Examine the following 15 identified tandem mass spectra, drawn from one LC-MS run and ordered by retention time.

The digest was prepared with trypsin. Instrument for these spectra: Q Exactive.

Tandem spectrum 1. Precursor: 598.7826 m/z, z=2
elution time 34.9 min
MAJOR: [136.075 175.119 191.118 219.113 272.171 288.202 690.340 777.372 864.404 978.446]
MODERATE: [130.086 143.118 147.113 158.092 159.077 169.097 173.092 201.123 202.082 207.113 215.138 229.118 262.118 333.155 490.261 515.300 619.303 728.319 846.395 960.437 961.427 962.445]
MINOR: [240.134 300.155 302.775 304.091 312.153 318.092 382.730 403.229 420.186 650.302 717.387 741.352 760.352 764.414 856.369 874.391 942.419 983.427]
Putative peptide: AFNSSAESDLR
Confidence: 99%
Alternative assignments: none in contention
Chemical formula: C49H77N15O20
Observed mass: 1195.551 Da
Stretches of unproven order: A1-F2
Assignments:
191.118,a2
288.202,y2
978.446,y9
864.404,y8
777.372,y7
175.119,y1
690.340,y6
219.113,b2
961.427,y9-17
619.303,y5
490.261,y4
201.123,DL-28 internal
262.118,FN internal
202.082,NS internal
229.118,DL internal
960.437,y9-18
846.395,y8-18
333.155,b3
158.092,y1-17
159.077,SA internal
403.229,y3
420.186,b4
760.352,y7-17

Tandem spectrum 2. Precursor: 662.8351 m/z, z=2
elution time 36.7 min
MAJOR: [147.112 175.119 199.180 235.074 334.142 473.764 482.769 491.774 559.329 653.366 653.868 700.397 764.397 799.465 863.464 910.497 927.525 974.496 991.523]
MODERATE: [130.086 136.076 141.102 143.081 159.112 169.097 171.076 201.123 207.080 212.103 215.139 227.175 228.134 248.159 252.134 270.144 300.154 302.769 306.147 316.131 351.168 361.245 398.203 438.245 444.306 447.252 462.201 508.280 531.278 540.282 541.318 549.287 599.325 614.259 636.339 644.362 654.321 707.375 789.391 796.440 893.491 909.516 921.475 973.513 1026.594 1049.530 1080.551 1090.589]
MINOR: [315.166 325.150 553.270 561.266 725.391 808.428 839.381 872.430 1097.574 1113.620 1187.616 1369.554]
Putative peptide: M[Oxidation]SVQVGAQM[Oxidation]LTK
Confidence: 99%
Alternative assignments: none in contention
Chemical formula: C54H97N15O19S2
Observed mass: 1323.656 Da
Stretches of unproven order: M1-S2
Assignments:
764.397,y7
334.142,b3
700.397,y7-64
235.074,b2
863.464,y8
974.496,y9-17
799.465,y8-64
991.523,y9
147.112,y1
927.525,y9-64
316.131,b3-18
207.080,a2
462.201,b4
228.134,VGA internal
270.144,b3-64
1090.589,y10
248.159,y2
508.280,y4
361.245,y3
130.086,y1-17
636.339,y5
171.076,b2-64
707.375,y6
1026.594,y10-64
654.321,p-17^2+
398.203,b4-64
973.513,y9-18
306.147,a3
561.266,b5
1113.620,y11-64
315.166,SVQ internal

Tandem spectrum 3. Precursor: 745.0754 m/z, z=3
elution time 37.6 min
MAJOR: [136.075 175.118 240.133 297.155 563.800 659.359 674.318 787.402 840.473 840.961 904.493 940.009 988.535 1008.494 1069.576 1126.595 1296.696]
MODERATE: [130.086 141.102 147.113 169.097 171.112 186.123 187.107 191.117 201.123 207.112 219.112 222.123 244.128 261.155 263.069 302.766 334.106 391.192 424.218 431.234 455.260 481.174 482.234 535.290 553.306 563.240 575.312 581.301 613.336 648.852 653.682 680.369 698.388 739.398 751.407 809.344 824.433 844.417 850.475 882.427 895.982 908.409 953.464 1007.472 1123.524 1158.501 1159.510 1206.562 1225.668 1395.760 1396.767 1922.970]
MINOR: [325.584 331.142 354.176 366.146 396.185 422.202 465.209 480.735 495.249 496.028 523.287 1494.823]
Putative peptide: EKPAQGQVVAVGPGKLNEAGQR
Confidence: 99%
Alternative assignments: none in contention
Chemical formula: C95H161N31O31
Observed mass: 2232.204 Da
Stretches of unproven order: E1-K2, G6-Q7, P13-K15, N17-E18, A19-Q21
Assignments:
1126.595,y11
240.133,b2-18
988.535,y20^2+
659.359,y20^3+
175.118,y1
563.800,y11^2+
1069.576,y10
787.402,y7
840.473,y17^2+
297.155,b6-18^2+
1296.696,y13
904.493,y18^2+
674.318,y6
940.009,y19^2+
1225.668,y12
169.097,b3-18^2+
698.388,y14^2+
482.234,PAQGQ internal
535.290,y10^2+
581.301,PAQGQV internal
1396.767,y14 isotope
431.234,y4
1395.760,y14
739.398,p-17^3+
171.112,VA internal
186.123,GK internal
648.852,y13^2+
613.336,y12^2+
895.982,y18-17^2+
354.176,PAQG internal
1494.823,y15

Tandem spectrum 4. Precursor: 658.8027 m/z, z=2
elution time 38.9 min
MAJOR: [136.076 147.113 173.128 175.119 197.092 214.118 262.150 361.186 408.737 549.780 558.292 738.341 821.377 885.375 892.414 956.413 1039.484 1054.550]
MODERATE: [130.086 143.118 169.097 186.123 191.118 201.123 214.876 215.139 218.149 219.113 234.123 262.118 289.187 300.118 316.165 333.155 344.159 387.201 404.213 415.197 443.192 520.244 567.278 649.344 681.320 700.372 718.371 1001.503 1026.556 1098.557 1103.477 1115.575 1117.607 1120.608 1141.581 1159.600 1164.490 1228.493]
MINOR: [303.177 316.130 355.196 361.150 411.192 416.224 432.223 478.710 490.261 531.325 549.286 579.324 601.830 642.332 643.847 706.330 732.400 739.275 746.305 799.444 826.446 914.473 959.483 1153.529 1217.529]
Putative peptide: VNFAM[Oxidation]GNYDAAK
Confidence: 99%
Alternative assignments: none in contention
Chemical formula: C57H85N15O19S
Observed mass: 1315.591 Da
Stretches of unproven order: none
Assignments:
214.118,b2
738.341,y7
892.414,y9-64
956.413,y9
885.375,y8
821.377,y8-64
147.113,y1
136.076,imm Y
1039.484,y10-64
361.186,b3
197.092,b2-17
1103.477,y10
201.123,y2-17
234.123,NF-28 internal
218.149,y2
289.187,y3
130.086,y1-17
186.123,a2
191.118,FA-28 internal
219.113,FA internal
567.278,y5
262.118,NF internal
333.155,NFA internal
404.213,y4
681.320,y6
443.192,y8^2+
344.159,b3-17
415.197,b4-17
432.223,b4
411.192,y8-64^2+
478.710,y9^2+
1153.529,y11-64
1217.529,y11

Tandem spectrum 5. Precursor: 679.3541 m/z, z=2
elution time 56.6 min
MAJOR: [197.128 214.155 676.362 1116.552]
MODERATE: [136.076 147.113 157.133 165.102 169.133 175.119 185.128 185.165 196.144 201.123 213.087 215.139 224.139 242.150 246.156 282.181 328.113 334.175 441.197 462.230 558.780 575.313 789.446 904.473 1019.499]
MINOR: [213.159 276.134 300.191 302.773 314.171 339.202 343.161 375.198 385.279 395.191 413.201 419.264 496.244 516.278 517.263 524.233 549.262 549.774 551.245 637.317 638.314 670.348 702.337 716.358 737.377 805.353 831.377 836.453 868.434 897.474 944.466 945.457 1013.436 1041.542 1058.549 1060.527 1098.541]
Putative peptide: QLPDDLTLSEAR
Confidence: 99%
Alternative assignments: none in contention
Chemical formula: C57H96N16O22
Observed mass: 1356.694 Da
Stretches of unproven order: Q1-L2
Assignments:
1116.552,y10
214.155,a2
197.128,LT-18 internal
676.362,y6
328.113,PDD internal
904.473,y8
175.119,y1
789.446,y7
1019.499,y9
224.139,b2-18
575.313,y5
246.156,y2
462.230,y4
242.150,b2
558.780,y10^2+
213.087,PD internal
201.123,LS internal
215.139,LT internal
441.197,LPDD internal
1098.541,y10-18
670.348,p-18^2+
549.774,y10-18^2+
551.245,b5-18
375.198,y3
339.202,b3

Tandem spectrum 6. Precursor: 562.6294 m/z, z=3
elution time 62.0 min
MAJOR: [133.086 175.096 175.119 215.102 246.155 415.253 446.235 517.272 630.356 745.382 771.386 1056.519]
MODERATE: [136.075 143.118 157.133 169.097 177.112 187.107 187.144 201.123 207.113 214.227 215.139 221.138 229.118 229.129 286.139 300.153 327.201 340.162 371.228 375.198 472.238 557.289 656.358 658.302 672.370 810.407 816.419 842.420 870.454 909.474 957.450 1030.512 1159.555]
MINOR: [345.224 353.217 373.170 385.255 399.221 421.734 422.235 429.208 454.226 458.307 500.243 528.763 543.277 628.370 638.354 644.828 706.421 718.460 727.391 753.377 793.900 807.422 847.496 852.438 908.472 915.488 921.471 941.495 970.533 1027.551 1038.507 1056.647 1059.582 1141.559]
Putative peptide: VDALKEDVADLAAEAR
Confidence: 99%
Alternative assignments: none in contention
Chemical formula: C71H120N20O27
Observed mass: 1684.866 Da
Stretches of unproven order: none
Assignments:
517.272,y5
446.235,y4
246.155,y2
1056.519,b10
745.382,y7
175.119,y1
771.386,b7
630.356,y6
215.102,b2
201.123,DL-28 internal
286.139,b3
187.107,a2
870.454,b8
375.198,y3
816.419,y8
656.358,b6
371.228,a4
229.118,DL internal
300.153,DAL internal
1159.555,y11
229.129,y2-17
472.238,KEDV internal
1030.512,y10
399.221,b4
753.377,b7-18
528.763,b10^2+
500.243,y5-17
638.354,b6-18
793.900,y15^2+
941.495,b9
915.488,y9
727.391,y14-18^2+
852.438,b8-18
628.370,a6
1038.507,b10-18
429.208,y4-17
373.170,KED internal

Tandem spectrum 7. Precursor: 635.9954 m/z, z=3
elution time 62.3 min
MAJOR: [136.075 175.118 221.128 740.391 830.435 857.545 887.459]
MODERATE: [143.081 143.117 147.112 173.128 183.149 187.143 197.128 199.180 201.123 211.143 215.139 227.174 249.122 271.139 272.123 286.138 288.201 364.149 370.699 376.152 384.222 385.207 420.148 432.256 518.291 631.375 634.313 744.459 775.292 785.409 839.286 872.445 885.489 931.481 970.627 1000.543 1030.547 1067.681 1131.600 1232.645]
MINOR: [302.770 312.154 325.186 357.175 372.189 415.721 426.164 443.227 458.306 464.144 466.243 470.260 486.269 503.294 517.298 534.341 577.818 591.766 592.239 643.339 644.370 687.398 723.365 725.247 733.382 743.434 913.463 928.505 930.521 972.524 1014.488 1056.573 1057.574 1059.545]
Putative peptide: M[Oxidation]EVSM[Oxidation]DNPLILINEKK
Confidence: 98%
Alternative assignments: none in contention
Chemical formula: C81H140N20O28S2
Observed mass: 1904.964 Da
Stretches of unproven order: M1-V3, S4-D6, N13-K15
Assignments:
857.545,y7
744.459,y6
839.286,b7
147.112,y1
631.375,y5
1067.681,y9
518.291,y4
376.152,b3
970.627,y8
775.292,b7-64
312.154,b3-64
725.247,b6
534.341,y9^2+

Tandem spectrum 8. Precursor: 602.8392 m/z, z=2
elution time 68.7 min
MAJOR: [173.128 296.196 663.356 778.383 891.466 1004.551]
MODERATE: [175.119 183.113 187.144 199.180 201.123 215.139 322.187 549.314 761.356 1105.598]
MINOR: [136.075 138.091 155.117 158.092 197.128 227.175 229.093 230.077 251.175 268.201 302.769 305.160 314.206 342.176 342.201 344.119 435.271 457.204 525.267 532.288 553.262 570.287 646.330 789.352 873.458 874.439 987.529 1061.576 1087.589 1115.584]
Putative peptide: VTIIDNNLFR
Confidence: 99%
Alternative assignments: none in contention
Chemical formula: C54H89N15O16
Observed mass: 1203.664 Da
Stretches of unproven order: none
Assignments:
891.466,y7
778.383,y6
1004.551,y8
663.356,y5
296.196,b3-18
173.128,a2
201.123,b2
187.144,TI-28 internal
183.113,b2-18
1105.598,y9
199.180,II-28 internal
175.119,y1
549.314,y4
322.187,y2
215.139,TI internal
761.356,y6-17
874.439,y7-17
435.271,y3
457.204,IDNN internal
227.175,II internal
646.330,y5-17
314.206,b3
197.128,TI-18 internal
987.529,y8-17
344.119,DNN internal
532.288,y4-17
305.160,y2-17
230.077,DN internal
873.458,y7-18
229.093,NN internal
342.201,IID internal
158.092,y1-17
342.176,NNL internal
1087.589,y9-18

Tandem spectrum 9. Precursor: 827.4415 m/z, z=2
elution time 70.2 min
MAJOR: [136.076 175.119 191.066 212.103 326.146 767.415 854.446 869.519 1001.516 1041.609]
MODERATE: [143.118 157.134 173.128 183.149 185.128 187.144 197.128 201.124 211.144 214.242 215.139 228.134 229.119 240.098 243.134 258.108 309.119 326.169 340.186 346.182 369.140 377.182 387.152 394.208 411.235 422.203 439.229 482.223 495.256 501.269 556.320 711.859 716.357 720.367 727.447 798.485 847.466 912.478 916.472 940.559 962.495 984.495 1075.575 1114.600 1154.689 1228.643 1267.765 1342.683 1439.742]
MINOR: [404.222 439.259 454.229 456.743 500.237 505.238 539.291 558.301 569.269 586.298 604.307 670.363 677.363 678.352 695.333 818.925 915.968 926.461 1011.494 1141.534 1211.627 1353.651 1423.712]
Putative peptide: TLPNNIFSPNPLGNR
Confidence: 99%
Alternative assignments: none in contention
Chemical formula: C73H116N22O22
Observed mass: 1652.868 Da
Stretches of unproven order: T1-L2, P11-L12, G13-N14
Assignments:
1001.516,y9
767.415,y7
854.446,y8
326.146,PNN internal
175.119,y1
439.229,LPNN internal
187.144,a2
1114.600,y10
556.320,y5
215.139,b2
1439.742,y13
197.128,b2-18
1228.643,y11
346.182,y3
720.367,y13^2+
1342.683,y12
984.495,y9-17
711.859,y13-17^2+
586.298,PNNIF internal
1211.627,y11-17
670.363,y6
818.925,p-17^2+
539.291,y5-17

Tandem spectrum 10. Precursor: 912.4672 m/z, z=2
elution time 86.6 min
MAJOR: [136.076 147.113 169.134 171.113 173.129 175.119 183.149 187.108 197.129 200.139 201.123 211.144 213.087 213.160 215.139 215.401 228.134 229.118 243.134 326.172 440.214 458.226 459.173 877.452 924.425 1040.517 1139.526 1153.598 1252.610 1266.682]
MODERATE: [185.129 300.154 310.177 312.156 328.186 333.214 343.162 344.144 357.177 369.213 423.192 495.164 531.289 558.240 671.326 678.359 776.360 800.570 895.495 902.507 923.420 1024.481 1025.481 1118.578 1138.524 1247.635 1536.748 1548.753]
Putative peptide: DLDDVILYAQFPTTGR
Confidence: 99%
Alternative assignments: none in contention
Chemical formula: C82H126N20O27
Observed mass: 1822.920 Da
Stretches of unproven order: D1-L2, A9-Q10, P12-G15
Assignments:
175.119,y1
136.076,imm Y
201.123,a2
1040.517,y9
1153.598,y10
229.118,b2
877.452,y8
1266.682,y11
459.173,b4
357.177,PTTG internal
531.289,y5
558.240,b5
678.359,y6
300.154,PTT internal
328.186,DVI internal
344.144,b3
671.326,b6

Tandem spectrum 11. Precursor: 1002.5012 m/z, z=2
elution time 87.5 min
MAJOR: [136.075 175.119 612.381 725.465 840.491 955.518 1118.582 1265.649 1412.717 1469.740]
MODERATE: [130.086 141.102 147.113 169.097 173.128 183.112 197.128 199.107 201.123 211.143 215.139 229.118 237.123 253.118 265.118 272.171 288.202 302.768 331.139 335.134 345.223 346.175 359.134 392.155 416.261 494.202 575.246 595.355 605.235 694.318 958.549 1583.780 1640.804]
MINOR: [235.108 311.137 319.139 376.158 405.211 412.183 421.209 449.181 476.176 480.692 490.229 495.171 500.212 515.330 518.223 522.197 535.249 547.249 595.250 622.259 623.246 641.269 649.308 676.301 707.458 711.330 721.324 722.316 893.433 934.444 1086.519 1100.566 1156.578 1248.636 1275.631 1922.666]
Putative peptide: VTYGNGFFYDDLPVAGLR
Confidence: 99%
Alternative assignments: none in contention
Chemical formula: C94H134N22O27
Observed mass: 2002.988 Da
Stretches of unproven order: V1-T2
Assignments:
1265.649,y11
1118.582,y10
612.381,y6
136.075,imm Y
725.465,y7
955.518,y9
840.491,y8
1469.740,y13
175.119,y1
1412.717,y12
345.223,y3
201.123,b2
416.261,y4
173.128,a2
1640.804,y15
1583.780,y14
575.246,b6-17
335.134,YGN internal
237.123,TY-28 internal
183.112,b2-18
265.118,TY internal
392.155,YGNG internal
197.128,PV internal
346.175,b3-18
288.202,y2
229.118,DL internal
595.355,y6-17
211.143,LP internal
518.223,b5-17
319.139,NGF internal
722.316,b7-17
376.158,GNGF internal
311.137,FY internal
893.433,y16-18^2+
1100.566,y10-18
421.209,b4
515.330,y5
535.249,b5
721.324,b7-18

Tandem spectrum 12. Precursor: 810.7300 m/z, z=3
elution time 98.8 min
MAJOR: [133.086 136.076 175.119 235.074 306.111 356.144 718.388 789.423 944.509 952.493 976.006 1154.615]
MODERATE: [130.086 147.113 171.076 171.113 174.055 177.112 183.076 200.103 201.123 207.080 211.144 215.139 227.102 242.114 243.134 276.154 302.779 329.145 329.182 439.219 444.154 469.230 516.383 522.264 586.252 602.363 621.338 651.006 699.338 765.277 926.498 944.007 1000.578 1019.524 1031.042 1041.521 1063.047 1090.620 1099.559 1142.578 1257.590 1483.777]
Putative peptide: M[Oxidation]SASSPEELTNIIDKVLM[Oxidation]YEK
Confidence: 99%
Alternative assignments: none in contention
Chemical formula: C104H172N24O38S2
Observed mass: 2429.168 Da
Stretches of unproven order: M1-S2, P6-I12, K15-V16
Assignments:
235.074,b2
306.111,b3
976.006,y16^2+
789.423,y13-18^2+
136.076,imm Y
1154.615,y9
944.509,y16-64^2+ isotope
356.144,PEE internal
699.338,y5
227.102,PE internal
1019.524,y17^2+
147.113,y1
944.007,y16-64^2+
329.145,b4-64
171.076,b2-64
207.080,a2
242.114,b3-64
926.498,y7
1063.047,y18^2+
586.252,y4
1031.042,y18-64^2+
130.086,y1-17
1041.521,y8
215.139,LT internal
439.219,y3
1090.620,y9-64
276.154,y2
243.134,EL internal
329.182,LTN internal
469.230,PEEL internal

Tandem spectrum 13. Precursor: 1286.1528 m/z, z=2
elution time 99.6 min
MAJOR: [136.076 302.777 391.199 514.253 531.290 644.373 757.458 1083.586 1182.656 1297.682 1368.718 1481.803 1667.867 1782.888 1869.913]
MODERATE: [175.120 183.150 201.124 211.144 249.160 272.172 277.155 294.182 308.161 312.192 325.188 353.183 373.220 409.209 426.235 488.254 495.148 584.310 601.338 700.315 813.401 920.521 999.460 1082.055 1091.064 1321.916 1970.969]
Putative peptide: YLNPLTSDGEIADVYYIIGTTPR
Confidence: 99%
Alternative assignments: none in contention
Chemical formula: C117H179N27O38
Observed mass: 2570.291 Da
Stretches of unproven order: Y1-L2, G9-E10, G19-T20
Assignments:
1368.718,y12
531.290,y5
1083.586,y9
644.373,y6
1297.682,y11
1182.656,y10
757.458,y7
136.076,imm Y
1667.867,y15
1481.803,y13
1869.913,y17
391.199,b3
1782.888,y16
514.253,PLTSD internal
920.521,y8
175.120,y1
312.192,PLT internal
1970.969,y18
211.144,PL internal
294.182,PLT-18 internal
183.150,PL-28 internal
277.155,b2
1091.064,y20^2+
249.160,a2
1082.055,y20-18^2+
373.220,y3
488.254,b4
325.188,LNP internal
272.172,y2
584.310,b5-17
601.338,b5
426.235,NPLT internal

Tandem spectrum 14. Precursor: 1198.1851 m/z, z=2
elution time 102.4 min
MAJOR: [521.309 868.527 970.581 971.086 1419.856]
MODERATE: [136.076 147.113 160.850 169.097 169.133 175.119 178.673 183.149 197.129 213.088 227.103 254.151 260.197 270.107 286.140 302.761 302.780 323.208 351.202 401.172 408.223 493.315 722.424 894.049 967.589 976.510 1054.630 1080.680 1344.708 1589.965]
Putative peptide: ASEPAPGPVGLPLELVPAANLAALK
Confidence: 90%
Alternative assignments: none in contention
Chemical formula: C110H183N27O32
Observed mass: 2394.356 Da
Stretches of unproven order: A1-E3, P4-A5, P6-V9, G10-L11, P12-E14, P17-A23
Assignments:
1419.856,y14
868.527,y9
971.086,y20^2+ isotope
970.581,y20^2+
521.309,PGPVGL internal
351.202,PGPV internal
976.510,b11
1589.965,y16
1054.630,y22^2+
408.223,PGPVG internal
147.113,y1
197.129,PV internal
227.103,EP internal
169.097,PA internal
260.197,y2
169.133,PV-28 internal
254.151,GPV internal
967.589,y10
270.107,b3-18
1080.680,y11

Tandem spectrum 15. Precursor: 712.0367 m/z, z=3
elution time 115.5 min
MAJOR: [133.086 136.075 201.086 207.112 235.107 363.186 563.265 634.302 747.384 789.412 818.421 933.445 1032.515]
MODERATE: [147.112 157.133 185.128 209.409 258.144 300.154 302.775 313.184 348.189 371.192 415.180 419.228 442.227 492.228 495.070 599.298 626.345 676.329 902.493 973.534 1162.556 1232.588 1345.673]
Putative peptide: AYIAQELLAEVDALAAESEK
Confidence: 99%
Alternative assignments: none in contention
Chemical formula: C94H152N22O34
Observed mass: 2133.088 Da
Stretches of unproven order: A1-Y2, Q5-E6, S18-E19
Assignments:
634.302,y6
933.445,y9
747.384,y7
563.265,y5
207.112,a2
235.107,b2
363.186,y3
818.421,y8
1032.515,y10
789.412,b7
136.075,imm Y
201.086,AE internal
442.227,IAQE internal
902.493,b8
676.329,b6
492.228,y4
1232.588,y12
419.228,b4
371.192,QEL internal
313.184,IAQ internal
973.534,b9
185.128,IA internal
258.144,y2-18
1345.673,y13
415.180,AEVD internal
147.112,y1
300.154,AEV internal
348.189,b3
157.133,IA-28 internal